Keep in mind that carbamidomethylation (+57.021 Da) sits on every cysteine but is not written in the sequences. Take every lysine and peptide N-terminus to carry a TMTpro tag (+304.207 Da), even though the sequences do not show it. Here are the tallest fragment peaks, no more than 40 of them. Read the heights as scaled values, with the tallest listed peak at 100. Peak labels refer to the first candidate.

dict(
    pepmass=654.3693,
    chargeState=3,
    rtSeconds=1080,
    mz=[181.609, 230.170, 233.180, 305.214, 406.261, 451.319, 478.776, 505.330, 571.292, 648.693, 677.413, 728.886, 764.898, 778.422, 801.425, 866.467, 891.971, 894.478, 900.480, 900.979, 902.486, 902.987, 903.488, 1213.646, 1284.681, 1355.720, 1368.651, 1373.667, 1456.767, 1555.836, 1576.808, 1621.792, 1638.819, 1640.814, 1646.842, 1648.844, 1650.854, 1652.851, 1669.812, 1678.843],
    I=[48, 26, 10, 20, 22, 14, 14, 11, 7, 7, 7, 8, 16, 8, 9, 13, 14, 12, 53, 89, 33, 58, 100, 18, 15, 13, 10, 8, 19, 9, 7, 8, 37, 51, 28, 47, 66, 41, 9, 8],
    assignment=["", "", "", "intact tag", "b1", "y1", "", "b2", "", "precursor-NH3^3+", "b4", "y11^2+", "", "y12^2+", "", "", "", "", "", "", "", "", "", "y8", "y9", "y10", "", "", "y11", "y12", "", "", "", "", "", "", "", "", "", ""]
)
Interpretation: TVTAAGAENIQQK with a sodium ion in place of a proton (+21.982 Da) (unlocalised) - highly likely
From protein: Sister chromatid cohesion protein PDS5 homolog A (PDS5A, Q29RF7); Residues: 1240-1252; Organism: Homo sapiens; Observed mass: 1960.086 Da

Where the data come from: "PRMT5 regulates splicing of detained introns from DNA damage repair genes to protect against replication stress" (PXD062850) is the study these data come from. Derived from Homo sapiens. The sample: material: Merkel cell carcinoma cells. Digestion of the proteins employed trypsin. Fragmentation by HCD; spectra measured on Orbitrap Eclipse.